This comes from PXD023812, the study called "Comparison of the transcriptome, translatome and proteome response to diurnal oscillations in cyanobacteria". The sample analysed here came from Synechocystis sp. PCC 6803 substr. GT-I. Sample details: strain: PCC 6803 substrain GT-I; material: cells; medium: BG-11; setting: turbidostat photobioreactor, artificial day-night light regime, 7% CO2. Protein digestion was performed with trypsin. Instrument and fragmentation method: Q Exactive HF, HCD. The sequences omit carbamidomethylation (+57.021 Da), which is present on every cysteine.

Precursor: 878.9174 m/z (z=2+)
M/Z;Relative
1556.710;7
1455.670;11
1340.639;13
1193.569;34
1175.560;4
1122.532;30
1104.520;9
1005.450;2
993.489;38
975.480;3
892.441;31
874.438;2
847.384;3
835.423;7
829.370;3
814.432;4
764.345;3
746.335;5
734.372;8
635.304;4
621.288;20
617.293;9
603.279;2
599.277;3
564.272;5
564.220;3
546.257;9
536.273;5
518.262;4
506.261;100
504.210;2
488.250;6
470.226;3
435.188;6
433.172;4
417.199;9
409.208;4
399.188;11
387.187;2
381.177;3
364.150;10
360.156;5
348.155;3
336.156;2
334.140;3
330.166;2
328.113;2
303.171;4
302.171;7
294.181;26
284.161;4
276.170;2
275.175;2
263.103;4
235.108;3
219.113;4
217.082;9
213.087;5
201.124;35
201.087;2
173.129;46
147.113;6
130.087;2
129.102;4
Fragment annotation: y1-H2O at 129.102, y1-NH3 at 130.087, y1 at 147.113, a2 at 173.129, internal-AE at 201.087, b2 at 201.124, internal-DP at 213.087, internal-TD at 217.082, internal-FA at 219.113, internal-DF-CO at 235.108, internal-DF at 263.103, y2-H2O at 276.170, b3-H2O at 284.161, y2 at 294.181, b3 at 302.171, internal-DPD at 328.113, internal-LTD at 330.166, internal-DFA at 334.140, internal-FAE at 348.155, internal-PDF at 360.156, internal-TDF at 364.150, internal-GTID at 387.187, b4-H2O at 399.188, y3 at 409.208, b4 at 417.199, internal-TDFA at 435.188, y4-H2O at 488.250, y4 at 506.261, a5 at 536.273, b5-H2O at 546.257, b5 at 564.272, y5-H2O at 603.279, b6-H2O at 617.293, y5 at 621.288, b6 at 635.304, y6 at 734.372, b7-H2O at 746.335, b7 at 764.345, y7 at 835.423, b8-H2O at 847.384, y8-H2O at 874.438, y8 at 892.441, y9-H2O at 975.480, y9 at 993.489, b10-H2O at 1005.450, y10-H2O at 1104.520, y10 at 1122.532, y11-H2O at 1175.560, y11 at 1193.569, y12 at 1340.639, y13 at 1455.670, y14 at 1556.710
Ranking: {"SLTDFAETGTIDPDFK": 0.99}
Modifications: none
Monoisotopic mass: 1755.8203 Da
Mass error: -0.0 ppm
Explained intensity: 94%
Bond coverage: 14 of 15
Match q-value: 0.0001
Taxon: Synechocystis sp.
Measured neutral mass: 1755.820 Da
Order taken from the database: S1-L2